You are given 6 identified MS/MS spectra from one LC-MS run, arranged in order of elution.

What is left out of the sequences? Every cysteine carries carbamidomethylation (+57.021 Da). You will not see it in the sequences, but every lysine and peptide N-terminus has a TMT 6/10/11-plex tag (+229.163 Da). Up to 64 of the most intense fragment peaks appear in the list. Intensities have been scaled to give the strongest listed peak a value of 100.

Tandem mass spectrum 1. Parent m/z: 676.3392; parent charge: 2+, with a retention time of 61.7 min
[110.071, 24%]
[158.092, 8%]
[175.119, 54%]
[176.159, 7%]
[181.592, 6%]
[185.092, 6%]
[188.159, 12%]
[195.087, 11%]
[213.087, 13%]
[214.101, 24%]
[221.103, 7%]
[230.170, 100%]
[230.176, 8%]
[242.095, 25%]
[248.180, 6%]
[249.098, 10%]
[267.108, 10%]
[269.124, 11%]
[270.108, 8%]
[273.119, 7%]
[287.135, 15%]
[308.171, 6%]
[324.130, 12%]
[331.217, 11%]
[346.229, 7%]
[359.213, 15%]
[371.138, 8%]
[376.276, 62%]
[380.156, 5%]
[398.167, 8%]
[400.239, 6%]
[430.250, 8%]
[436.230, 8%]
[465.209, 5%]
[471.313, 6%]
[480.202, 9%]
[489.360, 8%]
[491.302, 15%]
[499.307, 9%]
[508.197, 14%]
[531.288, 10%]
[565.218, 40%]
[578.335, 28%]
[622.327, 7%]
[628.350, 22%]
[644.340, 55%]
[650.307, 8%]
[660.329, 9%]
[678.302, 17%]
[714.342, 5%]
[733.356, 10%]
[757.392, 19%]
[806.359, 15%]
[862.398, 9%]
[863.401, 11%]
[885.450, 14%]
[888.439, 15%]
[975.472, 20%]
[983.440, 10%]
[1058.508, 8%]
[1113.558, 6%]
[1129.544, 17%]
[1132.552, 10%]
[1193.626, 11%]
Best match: M(+15.99)SVEEQIDR
Confidence in the match: fairly confident
Not ruled out: -
Precursor error: -1.0 ppm; Cleavages seen: 5 of 8
Fragment annotation:
y1 175.119
y4 531.288
y5 660.329
y7 888.439
y8 975.472
y1-NH3 158.092
y2-NH3 273.119
b2-CH4SO 400.239
b3-CH4SO 499.307
b4-CH4SO 628.350
b5-CH4SO 757.392
b6-CH4SO 885.450
b8-CH4SO 1113.558
parent-CH4SO 2+ 644.340
tag ion 230.170

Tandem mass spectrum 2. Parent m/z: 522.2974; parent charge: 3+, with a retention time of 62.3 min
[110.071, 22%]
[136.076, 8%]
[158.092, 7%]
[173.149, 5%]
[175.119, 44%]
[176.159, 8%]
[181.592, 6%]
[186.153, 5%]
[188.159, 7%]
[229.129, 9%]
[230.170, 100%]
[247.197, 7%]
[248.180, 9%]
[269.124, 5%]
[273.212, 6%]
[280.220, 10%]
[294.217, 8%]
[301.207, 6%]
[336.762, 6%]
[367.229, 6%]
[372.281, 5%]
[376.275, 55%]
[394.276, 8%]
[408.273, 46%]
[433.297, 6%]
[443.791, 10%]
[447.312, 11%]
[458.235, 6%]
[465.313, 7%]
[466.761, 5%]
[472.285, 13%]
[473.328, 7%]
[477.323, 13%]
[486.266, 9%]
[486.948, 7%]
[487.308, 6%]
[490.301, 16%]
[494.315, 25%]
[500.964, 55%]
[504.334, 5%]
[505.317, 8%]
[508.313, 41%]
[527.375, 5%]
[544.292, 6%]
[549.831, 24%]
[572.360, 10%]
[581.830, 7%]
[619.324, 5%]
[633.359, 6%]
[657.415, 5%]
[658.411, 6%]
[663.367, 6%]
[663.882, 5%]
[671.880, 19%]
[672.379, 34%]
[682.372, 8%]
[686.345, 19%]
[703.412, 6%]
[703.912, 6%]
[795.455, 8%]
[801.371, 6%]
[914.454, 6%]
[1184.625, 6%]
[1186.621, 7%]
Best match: KIDAEM(+15.99)VER
Confidence in the match: confident
Not ruled out: -
Precursor error: +0.5 ppm; Cleavages seen: 6 of 8
Fragment annotation:
y1 175.119
b1 2+ 294.217
b3 2+ 408.273
b4 2+ 443.791
b5 2+ 508.313
b6 2+ 581.830
y1-NH3 158.092
y4-CH4SO 486.266
y6-CH4SO 686.345
y7-CH4SO 801.371
y8-CH4SO 914.454
parent-CH4SO 3+ 500.964
tag ion 230.170

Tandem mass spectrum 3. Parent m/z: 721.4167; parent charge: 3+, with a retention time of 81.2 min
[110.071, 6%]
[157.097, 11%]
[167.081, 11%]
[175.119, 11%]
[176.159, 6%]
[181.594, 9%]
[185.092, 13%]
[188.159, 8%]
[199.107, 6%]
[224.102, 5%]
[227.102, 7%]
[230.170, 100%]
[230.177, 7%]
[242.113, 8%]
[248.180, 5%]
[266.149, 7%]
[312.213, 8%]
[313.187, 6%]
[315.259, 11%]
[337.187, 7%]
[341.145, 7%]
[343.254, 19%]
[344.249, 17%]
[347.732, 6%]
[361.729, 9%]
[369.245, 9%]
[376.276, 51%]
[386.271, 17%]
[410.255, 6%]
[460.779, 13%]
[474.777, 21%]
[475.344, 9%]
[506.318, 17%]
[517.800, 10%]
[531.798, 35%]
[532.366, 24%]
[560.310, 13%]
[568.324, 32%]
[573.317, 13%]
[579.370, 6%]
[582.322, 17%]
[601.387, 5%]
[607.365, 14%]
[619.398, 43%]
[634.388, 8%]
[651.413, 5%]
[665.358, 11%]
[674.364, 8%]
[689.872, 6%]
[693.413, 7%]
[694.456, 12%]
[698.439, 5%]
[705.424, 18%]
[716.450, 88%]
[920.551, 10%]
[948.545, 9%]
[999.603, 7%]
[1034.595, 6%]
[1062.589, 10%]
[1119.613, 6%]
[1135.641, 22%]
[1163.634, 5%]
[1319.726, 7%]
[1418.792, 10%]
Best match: RPPAAPENTPSVPSGVK
Confidence in the match: confident
Not ruled out: -
Precursor error: +1.0 ppm; Cleavages seen: 13 of 16
Fragment annotation:
y1 376.276
y2 475.344
y3 532.366
y4 619.398
y5 716.450
y8 999.603
b1 386.271
b4 651.413
b5 2+ 361.729
b6 2+ 410.255
b7 948.545
b7 2+ 474.777
b8 1062.589
b8 2+ 531.798
b9 1163.634
b9 2+ 582.322
b11 2+ 674.364
y4-H2O 601.387
y5-H2O 698.439
b4-NH3 634.388
b5-NH3 705.424
b9-H2O 2+ 573.317
b11-H2O 2+ 665.358
a7 920.551
a8 1034.595
a9 1135.641
GV internal 157.097
PS-H2O internal 167.081
PS internal 185.092
TP internal 199.107
PSG-H2O internal 224.102
PE internal 227.102
PSG internal 242.113
PPA internal 266.149
PPAA internal 337.187
PEN internal 341.145
tag ion 230.170

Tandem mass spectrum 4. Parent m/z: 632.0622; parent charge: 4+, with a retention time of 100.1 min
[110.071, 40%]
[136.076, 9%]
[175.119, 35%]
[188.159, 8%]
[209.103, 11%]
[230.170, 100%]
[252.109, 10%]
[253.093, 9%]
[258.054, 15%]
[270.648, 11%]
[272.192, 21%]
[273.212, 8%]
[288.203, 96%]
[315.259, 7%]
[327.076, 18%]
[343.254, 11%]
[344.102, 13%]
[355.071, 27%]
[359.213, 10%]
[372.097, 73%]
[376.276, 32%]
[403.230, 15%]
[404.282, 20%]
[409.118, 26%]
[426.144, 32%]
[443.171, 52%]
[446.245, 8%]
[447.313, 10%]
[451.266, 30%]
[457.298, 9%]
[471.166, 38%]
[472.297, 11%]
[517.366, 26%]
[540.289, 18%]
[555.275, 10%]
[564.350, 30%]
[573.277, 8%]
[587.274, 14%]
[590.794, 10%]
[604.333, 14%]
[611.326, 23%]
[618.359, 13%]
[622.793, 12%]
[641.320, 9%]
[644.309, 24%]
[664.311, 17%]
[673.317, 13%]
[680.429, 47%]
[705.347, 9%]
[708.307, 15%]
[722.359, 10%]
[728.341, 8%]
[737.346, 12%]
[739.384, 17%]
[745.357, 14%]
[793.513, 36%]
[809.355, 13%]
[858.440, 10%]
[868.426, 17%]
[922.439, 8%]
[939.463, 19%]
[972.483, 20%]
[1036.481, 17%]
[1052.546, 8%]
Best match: ESM(+15.99)DTINHATQLAEQAHDLR
Confidence in the match: confident
Not ruled out: -
Precursor error: +0.7 ppm; Cleavages seen: 18 of 19
Fragment annotation:
y1 175.119
y2 288.203
y3 403.230
y4 540.289
y4 2+ 270.648
y5 611.326
y6 739.384
y7 868.426
y8 939.463
y9 1052.546
b1 359.213
b2 446.245
b4 708.307
b5 809.355
b6 922.439
b7 1036.481
b8 2+ 587.274
b9 2+ 622.793
b10 2+ 673.317
b11 2+ 737.346
y6-NH3 722.359
b4-CH4SO 644.309
b5-CH4SO 745.357
b6-CH4SO 858.440
b7-CH4SO 972.483
b10-H2O 2+ 664.311
b11-H2O 2+ 728.341
imm H 110.071
tag ion 230.170

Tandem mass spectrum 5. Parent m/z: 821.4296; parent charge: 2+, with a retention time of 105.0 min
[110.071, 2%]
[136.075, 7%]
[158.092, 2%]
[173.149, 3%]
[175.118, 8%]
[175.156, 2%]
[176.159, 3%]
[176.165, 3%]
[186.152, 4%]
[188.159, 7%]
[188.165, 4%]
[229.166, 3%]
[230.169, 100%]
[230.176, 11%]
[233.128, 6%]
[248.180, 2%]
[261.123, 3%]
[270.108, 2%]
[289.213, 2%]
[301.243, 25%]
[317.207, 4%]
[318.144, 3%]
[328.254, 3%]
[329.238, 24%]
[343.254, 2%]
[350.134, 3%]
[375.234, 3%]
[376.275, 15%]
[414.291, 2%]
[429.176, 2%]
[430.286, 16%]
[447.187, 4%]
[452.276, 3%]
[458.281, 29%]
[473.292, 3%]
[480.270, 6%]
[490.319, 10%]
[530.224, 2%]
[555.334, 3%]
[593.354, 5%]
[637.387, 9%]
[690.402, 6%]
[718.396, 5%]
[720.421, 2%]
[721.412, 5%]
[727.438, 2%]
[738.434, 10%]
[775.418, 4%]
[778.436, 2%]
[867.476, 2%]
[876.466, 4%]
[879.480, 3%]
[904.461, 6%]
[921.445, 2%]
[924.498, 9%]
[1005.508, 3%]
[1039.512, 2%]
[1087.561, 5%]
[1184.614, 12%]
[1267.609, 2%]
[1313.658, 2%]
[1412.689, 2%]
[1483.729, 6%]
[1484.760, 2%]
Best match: SYLQGTCVESLR
Confidence in the match: fairly confident
Not ruled out: -
Precursor error: +3.1 ppm; Cleavages seen: 9 of 11
Fragment annotation:
y1 175.118
y3 375.234
y8 921.445
b1 317.207
b2 480.270
b3 593.354
b4 721.412
b5 778.436
b6 879.480
b7 1039.512
b9 1267.609
y1-NH3 158.092
a1 289.213
a2 452.276
imm Y 136.075
tag ion 230.169
Apparently also in the isolation window: VEPYGETFNK (2+, m/z 821.45): y1 376.275, b2 458.281, y2 490.319, b3 555.334, y3 637.387, b4 718.396, y4 738.434, b5 775.418, y5 867.476, b6 904.461, y6 924.498, b7 1005.508, y7 1087.561, y8 1184.614, y9 1313.658

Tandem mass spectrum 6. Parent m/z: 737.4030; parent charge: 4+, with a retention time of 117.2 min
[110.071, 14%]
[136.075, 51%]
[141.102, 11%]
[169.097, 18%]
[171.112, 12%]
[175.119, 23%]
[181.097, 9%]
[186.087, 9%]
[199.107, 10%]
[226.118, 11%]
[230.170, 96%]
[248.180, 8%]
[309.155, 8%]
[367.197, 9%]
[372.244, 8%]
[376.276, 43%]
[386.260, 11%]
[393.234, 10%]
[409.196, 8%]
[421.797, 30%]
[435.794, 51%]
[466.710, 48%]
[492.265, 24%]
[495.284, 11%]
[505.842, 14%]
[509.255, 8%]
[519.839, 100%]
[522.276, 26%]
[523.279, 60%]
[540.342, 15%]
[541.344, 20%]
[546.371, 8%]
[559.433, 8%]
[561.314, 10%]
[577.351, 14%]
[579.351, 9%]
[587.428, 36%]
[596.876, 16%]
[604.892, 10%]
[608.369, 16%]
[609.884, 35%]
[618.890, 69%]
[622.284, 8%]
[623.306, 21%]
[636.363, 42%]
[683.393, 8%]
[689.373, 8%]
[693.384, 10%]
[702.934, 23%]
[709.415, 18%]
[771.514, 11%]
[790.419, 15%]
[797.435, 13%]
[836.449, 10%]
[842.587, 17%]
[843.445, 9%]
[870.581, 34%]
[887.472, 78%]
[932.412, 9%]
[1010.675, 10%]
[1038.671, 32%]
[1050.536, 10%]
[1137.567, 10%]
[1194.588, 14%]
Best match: KPSVPAPTPAYGQGSYPTQTWVR
Confidence in the match: confident
Not ruled out: -
Precursor error: +0.8 ppm; Cleavages seen: 14 of 22
Fragment annotation:
y1 175.119
y4 561.314
y5 689.373
y6 790.419
y7 887.472
y8 1050.536
y9 1137.567
y10 1194.588
b1 587.428
b3 771.514
b3 2+ 386.260
b4 870.581
b4 2+ 435.794
b6 1038.671
b6 2+ 519.839
b8 2+ 618.890
b10 2+ 702.934
b8-H2O 2+ 609.884
a1 559.433
a4 842.587
a6 1010.675
PA-CO internal 141.102
PA internal 169.097
PT-CO internal 171.112
PT-H2O internal 181.097
GQ internal 186.087
PT internal 199.107
PAPT internal 367.197
imm Y 136.075
tag ion 230.170

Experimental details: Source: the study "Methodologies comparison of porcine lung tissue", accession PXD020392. Species: Sus scrofa domesticus. The digestion used trypsin. Run on Orbitrap Fusion Lumos, fragmented with HCD.